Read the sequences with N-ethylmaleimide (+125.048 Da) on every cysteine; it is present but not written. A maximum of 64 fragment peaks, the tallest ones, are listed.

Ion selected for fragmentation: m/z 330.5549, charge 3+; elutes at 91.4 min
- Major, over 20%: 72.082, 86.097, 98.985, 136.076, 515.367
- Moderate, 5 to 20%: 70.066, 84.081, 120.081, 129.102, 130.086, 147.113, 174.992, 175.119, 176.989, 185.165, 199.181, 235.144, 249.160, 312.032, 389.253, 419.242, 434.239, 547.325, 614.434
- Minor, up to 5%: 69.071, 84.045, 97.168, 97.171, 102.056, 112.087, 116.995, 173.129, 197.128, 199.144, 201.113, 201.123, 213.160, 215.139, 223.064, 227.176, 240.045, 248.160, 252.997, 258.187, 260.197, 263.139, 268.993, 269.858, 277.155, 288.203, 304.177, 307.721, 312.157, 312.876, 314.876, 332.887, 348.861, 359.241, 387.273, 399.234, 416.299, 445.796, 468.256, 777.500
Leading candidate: VIYVVLRK
Confidence: firm
Alternative assignments: none
PTMs: none
Bond coverage: 6 of 7
Protein: Gp150, isoform D (Gp150, Q8MLT4)
Location: 1016-1023
Observed mass: 988.643 Da
Order not fixed by the main ion series: L6-R7
Assignments: 72.082 (imm V), 84.081 (imm K-17), 86.097 (imm L/I), 112.087 (imm R-17), 129.102 (y1-18), 130.086 (y1-17), 136.076 (imm Y), 147.113 (y1), 185.165 (a2), 199.144 (int. VV), 213.160 (b2), 235.144 (int. YV-28), 249.160 (int. IY-28), 258.187 (y4^2), 263.139 (int. YV), 277.155 (int. IY), 307.721 (y5^2), 389.253 (y6^2), 416.299 (y3), 445.796 (y7^2), 515.367 (y4), 614.434 (y5), 777.500 (y6)

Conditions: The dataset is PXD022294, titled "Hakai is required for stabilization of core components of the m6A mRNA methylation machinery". The sample derives from Drosophila melanogaster. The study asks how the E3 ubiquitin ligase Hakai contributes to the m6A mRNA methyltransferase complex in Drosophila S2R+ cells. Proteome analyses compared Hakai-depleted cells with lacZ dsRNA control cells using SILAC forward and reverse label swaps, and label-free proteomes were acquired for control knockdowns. Recorded for this sample: strain: S2R+; material: cells; genotype: control knockdown (lacZ dsRNA). Proteolysis: trypsin. MS/MS on Q Exactive Plus, fragmentation by HCD.